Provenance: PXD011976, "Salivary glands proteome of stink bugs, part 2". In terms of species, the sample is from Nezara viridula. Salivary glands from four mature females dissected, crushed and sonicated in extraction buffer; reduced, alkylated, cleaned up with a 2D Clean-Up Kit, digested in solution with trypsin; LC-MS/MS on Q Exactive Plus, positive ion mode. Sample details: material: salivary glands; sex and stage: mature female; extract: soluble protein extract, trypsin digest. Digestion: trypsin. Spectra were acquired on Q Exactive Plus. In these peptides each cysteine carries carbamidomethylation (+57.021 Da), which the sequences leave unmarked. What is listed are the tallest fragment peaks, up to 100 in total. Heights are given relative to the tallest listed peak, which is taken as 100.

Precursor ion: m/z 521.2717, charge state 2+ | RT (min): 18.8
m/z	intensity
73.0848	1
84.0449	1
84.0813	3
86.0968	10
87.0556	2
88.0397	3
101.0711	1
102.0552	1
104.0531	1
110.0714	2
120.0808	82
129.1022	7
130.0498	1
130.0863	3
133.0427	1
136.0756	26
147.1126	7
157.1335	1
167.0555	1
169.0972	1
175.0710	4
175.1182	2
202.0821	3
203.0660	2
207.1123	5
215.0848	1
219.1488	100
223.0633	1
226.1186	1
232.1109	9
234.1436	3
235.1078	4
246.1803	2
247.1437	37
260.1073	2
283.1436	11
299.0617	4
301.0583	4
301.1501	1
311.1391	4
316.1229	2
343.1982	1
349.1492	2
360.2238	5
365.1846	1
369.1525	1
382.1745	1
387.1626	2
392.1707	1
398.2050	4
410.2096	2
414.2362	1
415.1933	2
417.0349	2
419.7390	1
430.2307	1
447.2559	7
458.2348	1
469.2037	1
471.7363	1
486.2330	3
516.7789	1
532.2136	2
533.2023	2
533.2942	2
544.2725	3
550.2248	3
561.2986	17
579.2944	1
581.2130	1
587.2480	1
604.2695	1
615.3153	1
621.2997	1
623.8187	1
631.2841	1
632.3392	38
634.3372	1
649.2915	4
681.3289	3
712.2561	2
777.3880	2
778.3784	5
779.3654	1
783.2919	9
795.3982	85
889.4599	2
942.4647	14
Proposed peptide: VFYANSNVK, 0.99
Theoretical neutral mass: 1040.5291 Da | Explained intensity: 81% | Backbone bonds with an ion: 8 of 8 | From protein: F-ATPase delta subunit (NEZAVI_LOCUS3128, A0A9P0E967) | Protein positions: 41-49 | Order not shown by the fragments: none
Fragment annotation:
147.1126  y1
246.1803  y2
360.2238  y3
447.2559  y4
561.2986  y5
632.3392  y6
795.3982  y7
398.2050  y7^2+
942.4647  y8
471.7363  y8^2+
247.1437  b2
410.2096  b3
129.1022  y1-H2O
130.0863  y1-NH3
343.1982  y3-NH3
430.2307  y4-NH3
544.2725  y5-NH3
615.3153  y6-NH3
777.3880  y7-H2O
778.3784  y7-NH3
219.1488  a2
202.0821  internal-NS
207.1123  internal-YA-CO
235.1078  internal-YA
283.1436  internal-FY-CO
301.1501  internal-SNV
311.1391  internal-FY
316.1229  internal-NSN
349.1492  internal-YAN
382.1745  internal-FYA
387.1626  internal-ANSN
415.1933  internal-NSNV
84.0813  K-NH3 immonium
87.0556  N immonium
120.0808  F immonium
136.0756  Y immonium